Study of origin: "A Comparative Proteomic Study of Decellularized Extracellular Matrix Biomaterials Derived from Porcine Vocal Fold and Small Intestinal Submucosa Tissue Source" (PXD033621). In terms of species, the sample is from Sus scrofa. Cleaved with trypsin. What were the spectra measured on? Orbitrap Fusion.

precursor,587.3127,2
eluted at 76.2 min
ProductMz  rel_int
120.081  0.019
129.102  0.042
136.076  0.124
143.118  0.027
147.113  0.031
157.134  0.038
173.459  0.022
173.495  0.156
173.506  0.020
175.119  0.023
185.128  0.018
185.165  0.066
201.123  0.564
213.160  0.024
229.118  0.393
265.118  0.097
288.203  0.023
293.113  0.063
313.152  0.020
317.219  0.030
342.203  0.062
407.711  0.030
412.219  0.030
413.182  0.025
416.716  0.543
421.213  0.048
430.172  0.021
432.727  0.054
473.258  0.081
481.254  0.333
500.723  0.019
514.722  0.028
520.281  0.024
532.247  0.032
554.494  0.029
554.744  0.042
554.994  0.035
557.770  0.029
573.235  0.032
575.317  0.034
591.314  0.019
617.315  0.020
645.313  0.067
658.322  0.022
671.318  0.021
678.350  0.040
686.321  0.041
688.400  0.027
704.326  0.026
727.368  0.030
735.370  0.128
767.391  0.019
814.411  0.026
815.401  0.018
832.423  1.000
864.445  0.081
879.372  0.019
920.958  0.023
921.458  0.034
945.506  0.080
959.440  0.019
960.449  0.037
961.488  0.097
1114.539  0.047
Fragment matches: 129.102: y1-H2O, 147.113: y1, 201.123: a2, 229.118: b2, 313.152: int PGSA, 342.203: b3, 407.711: y8-H2O²⁺, 412.219: int PGSAV, 416.716: y8²⁺, 421.213: y3, 473.258: y9²⁺, 520.281: y4, 573.235: int PGSAVC[+58.0055], 591.314: y5, 678.350: y6, 735.370: y7, 814.411: y8-H2O, 815.401: y8-NH3, 832.423: y8, 945.506: y9
Putative IDs:
1. DILPGSAVC[+58.0055]LK, probability 0.99
Mods: carboxymethylation on C9
Elemental formula: C51H88N12O17S
Calculated mass: 1172.6111 Da
Cleavages seen: 8 of 10
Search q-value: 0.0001
Residues the ladder does not order: D1-I2, C9-L10